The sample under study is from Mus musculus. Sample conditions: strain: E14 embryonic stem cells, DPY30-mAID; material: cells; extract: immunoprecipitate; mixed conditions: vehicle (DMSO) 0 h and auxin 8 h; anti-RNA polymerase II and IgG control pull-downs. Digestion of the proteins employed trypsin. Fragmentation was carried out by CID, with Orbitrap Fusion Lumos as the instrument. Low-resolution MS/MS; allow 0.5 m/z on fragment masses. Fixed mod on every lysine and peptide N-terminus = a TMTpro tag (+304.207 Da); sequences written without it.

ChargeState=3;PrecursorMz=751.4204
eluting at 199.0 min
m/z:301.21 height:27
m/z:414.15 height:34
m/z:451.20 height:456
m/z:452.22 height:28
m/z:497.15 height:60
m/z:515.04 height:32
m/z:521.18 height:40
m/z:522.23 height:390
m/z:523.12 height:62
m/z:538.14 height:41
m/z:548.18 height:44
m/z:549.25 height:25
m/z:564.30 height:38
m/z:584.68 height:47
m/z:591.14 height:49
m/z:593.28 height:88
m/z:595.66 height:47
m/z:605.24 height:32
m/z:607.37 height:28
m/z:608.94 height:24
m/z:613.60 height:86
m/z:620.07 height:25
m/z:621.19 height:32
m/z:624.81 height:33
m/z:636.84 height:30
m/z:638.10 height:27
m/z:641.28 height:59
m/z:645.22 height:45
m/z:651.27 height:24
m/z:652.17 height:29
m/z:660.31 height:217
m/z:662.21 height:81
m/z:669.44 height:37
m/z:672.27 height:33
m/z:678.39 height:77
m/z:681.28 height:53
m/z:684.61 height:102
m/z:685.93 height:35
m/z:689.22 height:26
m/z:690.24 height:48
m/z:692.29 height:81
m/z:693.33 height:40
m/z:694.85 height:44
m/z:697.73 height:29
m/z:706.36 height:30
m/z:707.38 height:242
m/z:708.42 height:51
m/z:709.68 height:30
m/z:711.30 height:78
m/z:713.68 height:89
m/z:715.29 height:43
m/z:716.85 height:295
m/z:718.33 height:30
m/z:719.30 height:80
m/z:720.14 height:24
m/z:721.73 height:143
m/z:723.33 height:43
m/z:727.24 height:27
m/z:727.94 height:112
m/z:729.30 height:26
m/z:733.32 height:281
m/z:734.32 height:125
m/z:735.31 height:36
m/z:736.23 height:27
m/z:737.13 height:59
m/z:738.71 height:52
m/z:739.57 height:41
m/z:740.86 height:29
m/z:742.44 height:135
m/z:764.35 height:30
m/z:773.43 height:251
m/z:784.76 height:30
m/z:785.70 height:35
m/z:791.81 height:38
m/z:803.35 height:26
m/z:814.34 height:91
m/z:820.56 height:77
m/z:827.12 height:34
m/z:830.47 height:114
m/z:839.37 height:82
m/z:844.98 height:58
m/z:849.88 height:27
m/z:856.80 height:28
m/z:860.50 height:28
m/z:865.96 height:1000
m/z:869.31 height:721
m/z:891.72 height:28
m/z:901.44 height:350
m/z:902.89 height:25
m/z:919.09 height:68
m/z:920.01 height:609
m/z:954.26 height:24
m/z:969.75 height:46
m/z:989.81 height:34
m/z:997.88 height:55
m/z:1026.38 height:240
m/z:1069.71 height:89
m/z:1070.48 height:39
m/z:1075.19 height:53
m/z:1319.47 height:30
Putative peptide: M(ox)EPSSLPQEIIANAK (0.95)
PTMs: oxidation on M1
Formula: C86[13C]14H168N20[15N]4O31S
Monoisotopic mass: 2251.2379 Da
Error: +0.6 ppm
Intensity explained: 38%
Bond coverage: 6 of 14
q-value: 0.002
From protein: Voltage-dependent R-type calcium channel subunit alpha-1E (Cacna1e, Q61290)
Taxon: Mus musculus
Fragment annotation:
mz,ion
451.20,y1
522.23,y2
523.12,y2 M+1
660.31,b9 2+ or b3-H2O
678.39,b3
692.29,y10-NH3 2+ or y10-H2O 2+
707.38,y4
708.42,y4 M+1
716.85,b10 2+
773.43,b11 2+
820.56,y5
865.96,b13 2+
901.44,b14 2+ or y14 2+
1319.47,b9